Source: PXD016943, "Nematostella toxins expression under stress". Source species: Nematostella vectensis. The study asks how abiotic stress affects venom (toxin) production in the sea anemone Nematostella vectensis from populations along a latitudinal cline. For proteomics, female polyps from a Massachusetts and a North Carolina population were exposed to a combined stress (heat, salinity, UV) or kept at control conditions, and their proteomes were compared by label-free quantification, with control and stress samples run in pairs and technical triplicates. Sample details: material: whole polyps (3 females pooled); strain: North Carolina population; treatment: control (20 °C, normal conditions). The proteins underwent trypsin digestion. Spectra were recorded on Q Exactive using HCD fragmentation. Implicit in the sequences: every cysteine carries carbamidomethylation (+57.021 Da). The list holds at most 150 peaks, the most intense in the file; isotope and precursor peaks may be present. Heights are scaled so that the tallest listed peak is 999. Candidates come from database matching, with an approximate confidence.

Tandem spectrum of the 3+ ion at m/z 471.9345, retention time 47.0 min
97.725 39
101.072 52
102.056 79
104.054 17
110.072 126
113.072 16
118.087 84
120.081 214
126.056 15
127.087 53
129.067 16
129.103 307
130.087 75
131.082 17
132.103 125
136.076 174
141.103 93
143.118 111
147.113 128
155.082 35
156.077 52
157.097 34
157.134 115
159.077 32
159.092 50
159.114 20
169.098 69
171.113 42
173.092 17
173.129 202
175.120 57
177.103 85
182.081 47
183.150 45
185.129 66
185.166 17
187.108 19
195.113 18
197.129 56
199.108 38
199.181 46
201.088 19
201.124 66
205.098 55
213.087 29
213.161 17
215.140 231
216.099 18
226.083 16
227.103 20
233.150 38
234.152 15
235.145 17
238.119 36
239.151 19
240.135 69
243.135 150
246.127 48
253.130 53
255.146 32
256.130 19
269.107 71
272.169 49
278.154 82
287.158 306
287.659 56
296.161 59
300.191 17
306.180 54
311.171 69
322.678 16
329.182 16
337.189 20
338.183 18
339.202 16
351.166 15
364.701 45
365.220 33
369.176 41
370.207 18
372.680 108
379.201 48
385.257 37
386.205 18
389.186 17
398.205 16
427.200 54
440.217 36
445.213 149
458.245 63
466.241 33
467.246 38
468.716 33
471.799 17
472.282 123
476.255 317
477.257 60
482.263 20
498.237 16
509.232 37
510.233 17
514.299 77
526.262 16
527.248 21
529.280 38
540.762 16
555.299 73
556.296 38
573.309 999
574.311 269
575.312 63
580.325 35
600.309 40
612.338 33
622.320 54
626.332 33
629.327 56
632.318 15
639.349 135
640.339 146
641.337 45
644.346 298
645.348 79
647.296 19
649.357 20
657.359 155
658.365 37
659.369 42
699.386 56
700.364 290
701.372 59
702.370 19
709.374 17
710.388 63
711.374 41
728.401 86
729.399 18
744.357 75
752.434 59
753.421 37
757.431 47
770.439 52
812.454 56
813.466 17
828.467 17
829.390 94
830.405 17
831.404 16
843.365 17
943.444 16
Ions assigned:
y5: 573.309
y4: 476.255
y1-H2O: 129.103
y5^2+: 287.158
y6: 644.346
y5 isotope: 574.311
b2-H2O^2+: 120.081
b6: 657.359
b6-H2O: 639.349
y1: 147.113
y2: 278.154
imm. E: 102.056
y6 isotope: 645.348
y1-NH3: 130.087
y5-H2O: 555.299
b2-NH3: 240.135
y5 2nd isotope: 575.312
y4-H2O: 458.245
y4 isotope: 477.257
b7-H2O: 752.434
int PPT: 296.161
y5^2+ isotope: 287.659
int PPTM: 427.200
a1: 101.072
b7: 770.439
y3: 379.201
y7: 757.431
b3-NH3: 369.176
b7-NH3: 753.421
b6 isotope: 658.365
y6-H2O: 626.332
b4-NH3: 482.263
b2-H2O: 239.151
b3: 386.205
imm. M: 104.054
y8: 828.467
y6^2+: 322.678
b6^2+: 329.182
Candidates:
#1 QKEISALAPPTMK: 0.99
Modified residues: none
Molecular formula: C62H108N16O19S
Monoisotopic mass: 1412.7697 Da
Bonds covered: 9 of 12
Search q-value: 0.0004
Termini: one end was not made by the enzyme
Residues the ladder does not order: Q1-E3, I4-S5